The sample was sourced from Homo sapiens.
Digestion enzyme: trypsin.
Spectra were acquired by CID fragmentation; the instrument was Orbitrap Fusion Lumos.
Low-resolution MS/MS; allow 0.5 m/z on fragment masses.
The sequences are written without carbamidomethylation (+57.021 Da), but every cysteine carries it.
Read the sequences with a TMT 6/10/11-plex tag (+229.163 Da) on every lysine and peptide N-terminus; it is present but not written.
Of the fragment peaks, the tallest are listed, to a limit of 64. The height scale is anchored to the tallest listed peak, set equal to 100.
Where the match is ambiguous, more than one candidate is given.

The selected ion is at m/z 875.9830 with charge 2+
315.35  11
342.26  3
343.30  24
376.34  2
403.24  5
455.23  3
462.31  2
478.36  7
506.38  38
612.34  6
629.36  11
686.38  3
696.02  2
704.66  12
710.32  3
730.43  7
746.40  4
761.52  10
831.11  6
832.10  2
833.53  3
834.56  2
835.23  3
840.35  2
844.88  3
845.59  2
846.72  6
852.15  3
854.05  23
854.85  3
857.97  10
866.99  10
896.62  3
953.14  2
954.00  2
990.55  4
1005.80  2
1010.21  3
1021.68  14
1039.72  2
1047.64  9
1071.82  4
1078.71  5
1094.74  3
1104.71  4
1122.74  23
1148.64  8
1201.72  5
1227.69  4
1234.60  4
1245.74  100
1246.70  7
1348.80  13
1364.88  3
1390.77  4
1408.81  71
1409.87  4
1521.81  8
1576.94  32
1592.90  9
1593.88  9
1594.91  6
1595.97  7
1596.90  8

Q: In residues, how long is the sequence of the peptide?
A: 13 residues.

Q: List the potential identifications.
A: IYPTGLFTPELDR
Estimated probability: 99%
Runners-up: none found

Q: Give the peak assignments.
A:
a1 315.35
b1 343.30
y3 403.24
a2 478.36
b2 506.38
y5-NH3 612.34
y5 629.36
b4 or y12(2+) 704.66
y6 730.43
b5 761.52
precursor-H2O(2+) 866.99
y8 990.55
b7 1021.68
y9 1047.64
a8 1094.74
b8-H2O 1104.71
b8 1122.74
y10 1148.64
b9-H2O 1201.72
y11-H2O 1227.69
y11 1245.74
y11 M+1 1246.70
b10 1348.80
y12-H2O 1390.77
y12 1408.81
y12 M+1 1409.87
b12 1576.94

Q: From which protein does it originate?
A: Cytochrome b5 reductase 4 (CYB5R4, Q7L1T6), residues 354 to 366.